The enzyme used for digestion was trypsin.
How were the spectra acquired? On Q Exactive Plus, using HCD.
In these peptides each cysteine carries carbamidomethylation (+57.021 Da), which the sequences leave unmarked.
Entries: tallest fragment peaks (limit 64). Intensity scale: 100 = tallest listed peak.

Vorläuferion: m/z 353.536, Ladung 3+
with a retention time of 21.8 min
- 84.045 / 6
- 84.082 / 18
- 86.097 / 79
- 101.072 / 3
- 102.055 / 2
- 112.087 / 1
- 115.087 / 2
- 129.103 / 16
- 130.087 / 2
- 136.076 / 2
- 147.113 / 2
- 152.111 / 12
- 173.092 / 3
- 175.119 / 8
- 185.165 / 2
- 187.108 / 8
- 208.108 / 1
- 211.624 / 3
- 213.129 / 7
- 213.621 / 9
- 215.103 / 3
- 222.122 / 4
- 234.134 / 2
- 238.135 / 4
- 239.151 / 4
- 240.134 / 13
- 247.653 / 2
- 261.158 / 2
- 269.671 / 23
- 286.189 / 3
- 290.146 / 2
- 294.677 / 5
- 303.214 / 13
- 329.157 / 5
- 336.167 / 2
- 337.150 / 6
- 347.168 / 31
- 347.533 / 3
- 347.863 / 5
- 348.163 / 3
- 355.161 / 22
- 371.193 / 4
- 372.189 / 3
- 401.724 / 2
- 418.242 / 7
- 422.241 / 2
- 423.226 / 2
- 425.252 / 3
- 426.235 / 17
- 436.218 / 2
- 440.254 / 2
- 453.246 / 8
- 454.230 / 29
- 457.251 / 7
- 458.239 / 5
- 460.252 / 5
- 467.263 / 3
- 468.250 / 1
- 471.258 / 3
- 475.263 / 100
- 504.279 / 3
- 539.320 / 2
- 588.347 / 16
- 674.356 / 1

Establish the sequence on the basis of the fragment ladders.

Precursor m/z 353.536, charge 3+, neutral mass 1057.586 Da.

We read the y series from the C-terminus, starting from water plus a proton (19.018):
y1 147.113: +128.095 = K
y2 303.214: +156.101 = R
y3 418.242: +115.028 = D
y4 475.263: +57.021 = G
y5 588.347: +113.084 = L/I
From the final y ion to the full peptide (MH+): 470.25 = a gap of unknown composition

b series | from N-terminus | start H+ (1.007):
b(n) 372.189: +371.182 = a gap of unknown composition
b(n) 471.258: +99.069 = V

These singly charged ions give only part of the sequence: <gap 371.182>VLGDRK. Leu and Ile weigh the same, so both are written L.

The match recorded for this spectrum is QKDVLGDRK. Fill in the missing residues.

QKD weighs 371.180, for the gap of 371.182.
Whole peptide: calculated 1057.588 Da, measured 1057.586.

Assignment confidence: near certain, 99%
Fragment assignments:
- 84.045: Imm-Q-NH3
- 84.082: Imm-K-NH3
- 86.097: Imm-L/I
- 101.072: a1
- 112.087: Imm-R-NH3
- 129.103: y1-H2O
- 130.087: y1-NH3
- 147.113: y1
- 152.111: y2^2
- 187.108: internal DV-CO
- 215.103: internal DV
- 238.135: y4^2
- 239.151: b2-H2O
- 240.134: b2-NH3
- 286.189: y2-NH3
- 294.677: y5^2
- 303.214: y2
- 329.157: internal GDR
- 347.533: prec-H2O^3
- 347.863: prec-NH3^3
- 355.161: b3-NH3
- 372.189: b3
- 401.724: y7^2
- 418.242: y3
- 453.246: b4-H2O
- 454.230: b4-NH3
- 457.251: y4-H2O
- 458.239: y4-NH3
- 471.258: b4
- 475.263: y4
- 588.347: y5